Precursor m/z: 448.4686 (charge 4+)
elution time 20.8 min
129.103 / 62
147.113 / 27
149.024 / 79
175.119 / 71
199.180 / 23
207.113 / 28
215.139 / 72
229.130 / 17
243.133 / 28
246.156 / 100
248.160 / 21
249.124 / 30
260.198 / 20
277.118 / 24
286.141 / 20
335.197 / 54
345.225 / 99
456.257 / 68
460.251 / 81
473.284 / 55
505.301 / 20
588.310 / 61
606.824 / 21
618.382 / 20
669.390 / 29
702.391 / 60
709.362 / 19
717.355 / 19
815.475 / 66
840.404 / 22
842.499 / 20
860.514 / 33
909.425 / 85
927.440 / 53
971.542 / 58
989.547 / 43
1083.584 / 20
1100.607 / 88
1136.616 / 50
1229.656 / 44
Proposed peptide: KHSAPTSMSFEDQVAR - confident
Modified residues: none; Elemental formula: C75H119N23O26S; Bonds covered: 9 of 15; Protein match: Coatomer subunit alpha (SMACR_03535, A0A8S8ZZB5); Protein positions: 176-191; Taxon: Sordaria macrospora; Neutral mass: 1789.845 Da; Order not shown by the fragments: K1-S7
Peak assignments:
- y_1, 175.119
- y_2, 246.156
- y_3, 345.225
- y_4, 473.284
- y_5, 588.310
- y_6, 717.355
- b_7, 709.362
- b_8, 840.404
- b_9, 927.440
- y_2-NH3, 229.130
- y_4-NH3, 456.257
- b_9-H2O, 909.425
- int PTS, 286.141

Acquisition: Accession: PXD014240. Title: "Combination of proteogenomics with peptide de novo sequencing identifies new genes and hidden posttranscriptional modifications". Sample organism: Sordaria macrospora. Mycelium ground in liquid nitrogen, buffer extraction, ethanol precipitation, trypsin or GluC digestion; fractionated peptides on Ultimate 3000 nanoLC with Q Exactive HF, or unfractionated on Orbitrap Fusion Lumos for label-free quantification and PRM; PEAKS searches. Experimental condition: strain: R19027 (wild type); genotype: wild type; genome: PRJNA391581; material: mycelium; time: 7 days; medium: BMM liquid medium; method: trypsin digestion, pH 8. Cleaved with trypsin.